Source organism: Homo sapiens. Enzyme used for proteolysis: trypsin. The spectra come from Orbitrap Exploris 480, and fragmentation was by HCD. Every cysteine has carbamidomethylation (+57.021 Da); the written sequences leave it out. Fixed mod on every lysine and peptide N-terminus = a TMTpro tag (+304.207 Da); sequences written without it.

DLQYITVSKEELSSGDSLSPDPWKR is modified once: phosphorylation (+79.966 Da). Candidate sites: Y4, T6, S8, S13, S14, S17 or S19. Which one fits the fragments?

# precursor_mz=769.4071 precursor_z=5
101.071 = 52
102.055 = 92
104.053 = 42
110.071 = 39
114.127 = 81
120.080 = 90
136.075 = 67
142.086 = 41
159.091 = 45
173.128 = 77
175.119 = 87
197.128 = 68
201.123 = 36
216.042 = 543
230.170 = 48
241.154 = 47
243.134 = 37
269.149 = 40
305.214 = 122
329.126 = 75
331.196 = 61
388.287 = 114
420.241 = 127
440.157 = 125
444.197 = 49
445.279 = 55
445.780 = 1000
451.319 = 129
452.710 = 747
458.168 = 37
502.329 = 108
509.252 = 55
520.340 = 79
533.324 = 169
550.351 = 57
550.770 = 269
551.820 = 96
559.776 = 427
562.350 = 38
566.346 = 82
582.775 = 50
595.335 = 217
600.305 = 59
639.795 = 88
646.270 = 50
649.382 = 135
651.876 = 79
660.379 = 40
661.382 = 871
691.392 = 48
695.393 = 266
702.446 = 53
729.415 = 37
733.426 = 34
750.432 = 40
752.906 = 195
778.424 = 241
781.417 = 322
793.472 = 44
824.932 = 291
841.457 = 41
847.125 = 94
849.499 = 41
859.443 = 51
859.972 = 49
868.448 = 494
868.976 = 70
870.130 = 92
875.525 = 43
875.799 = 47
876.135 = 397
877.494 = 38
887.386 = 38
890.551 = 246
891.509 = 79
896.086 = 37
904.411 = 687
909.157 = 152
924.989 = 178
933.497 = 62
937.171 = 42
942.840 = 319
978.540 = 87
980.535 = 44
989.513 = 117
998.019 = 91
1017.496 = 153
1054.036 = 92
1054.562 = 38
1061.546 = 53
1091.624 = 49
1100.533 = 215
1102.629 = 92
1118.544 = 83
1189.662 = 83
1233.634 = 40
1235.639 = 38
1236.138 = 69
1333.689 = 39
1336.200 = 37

Y4 bears the modification, and the peptide is DLQY(ph)ITVSKEELSSGDSLSPDPWKR. Ion(s) b4+ at 904.411, y20+++ at 942.840 and b5+ at 1017.496: match for Y4, no match for T6. A fit to y18+++ at 876.135, b4+ at 904.411 and y20+++ at 942.840 is obtained with Y4 and not with S8. Ion evidence (y13++ at 868.448, y18+++ at 876.135 and b4+ at 904.411) fits Y4, not S13.

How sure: almost certain
Fragment assignments: 101.071 is immonium Q; 102.055 is immonium E; 136.075 is immonium Y; 159.091 is immonium W; 173.128 is int. TV-CO; 175.119 is y1+; 201.123 is int. TV; 216.042 is immonium Y(ph); 243.134 is int. EL; 305.214 is tag ion; 420.241 is b1+; 440.157 is int. Y(ph)IT-H2O; 445.780 is y4++; 458.168 is int. Y(ph)IT; 502.329 is int. SK-H2O; 520.340 is int. SK; 533.324 is b2+; 551.820 is y6++; 562.350 is int. KE; 595.335 is y7++; 649.382 is int. SKE; 651.876 is y8++; 661.382 is b3+; 691.392 is int. KEE; 695.393 is y9++; 752.906 is y10++; 778.424 is int. SKEE; 781.417 is y11++; 824.932 is y12++; 847.125 is y17+++; 859.443 is y13-H2O++; 859.972 is b9-H2O++; 868.448 is y13++; 868.976 is b9++; 876.135 is y18+++; 887.386 is b4-NH3+; 890.551 is y4+; 904.411 is b4+; 909.157 is y19+++; 924.989 is y14++; 933.497 is b10++; 942.840 is y20+++; 980.535 is y21+++; 989.513 is y15++; 998.019 is b11++; 1017.496 is b5+; 1054.036 is y16++; 1054.562 is b12++; 1061.546 is y22+++; 1100.533 is b6-H2O+; 1102.629 is y6+; 1118.544 is b6+; 1189.662 is y7+